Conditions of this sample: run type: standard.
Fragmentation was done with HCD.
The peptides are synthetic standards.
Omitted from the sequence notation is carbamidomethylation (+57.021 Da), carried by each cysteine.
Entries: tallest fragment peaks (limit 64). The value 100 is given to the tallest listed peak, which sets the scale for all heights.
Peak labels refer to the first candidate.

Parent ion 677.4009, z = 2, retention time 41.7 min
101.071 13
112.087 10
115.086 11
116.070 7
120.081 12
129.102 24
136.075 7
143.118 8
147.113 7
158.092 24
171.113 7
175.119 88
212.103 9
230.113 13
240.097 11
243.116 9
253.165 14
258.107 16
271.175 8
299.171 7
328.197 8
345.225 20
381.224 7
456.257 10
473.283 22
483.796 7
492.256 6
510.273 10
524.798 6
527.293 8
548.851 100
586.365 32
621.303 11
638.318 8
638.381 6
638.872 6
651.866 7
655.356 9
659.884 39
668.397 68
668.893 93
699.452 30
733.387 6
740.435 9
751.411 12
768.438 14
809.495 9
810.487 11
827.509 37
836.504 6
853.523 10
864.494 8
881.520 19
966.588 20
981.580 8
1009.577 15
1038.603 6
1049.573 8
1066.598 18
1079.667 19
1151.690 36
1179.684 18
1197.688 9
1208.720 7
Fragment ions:
175.12  y1
345.23  y3
473.28  y4
586.37  y5
699.45  y6
827.51  y7
548.85  y9²⁺
258.11  b2
527.29  b4
655.36  b5
768.44  b6
881.52  b7
1009.58  b8
1066.60  b9
1179.68  b10
158.09  y1-NH3
271.18  y2-NH3
328.20  y3-NH3
456.26  y4-NH3
810.49  y7-NH3
966.59  y8-NH3
483.80  y8-NH3²⁺
1079.67  y9-NH3
1208.72  y10-NH3
240.10  b2-H2O
751.41  b6-NH3
864.49  b7-NH3
1049.57  b9-NH3
524.80  b9-H2O²⁺
101.07  a1
230.11  a2
853.52  a7
981.58  a8
1038.60  a9
1151.69  a10
668.40  p-H2O²⁺
668.89  p-NH3²⁺
143.12  int. GL-CO
171.11  int. GL
299.17  int. LQG
112.09  imm R-NH3
Suggested sequence: QELRQLLQGLR, 0.99
Modifications: none
Elemental formula: C58H104N20O17
Monoisotopic mass: 1352.7888 Da
Share of listed intensity explained: 79%
Cleavages seen: 8 of 10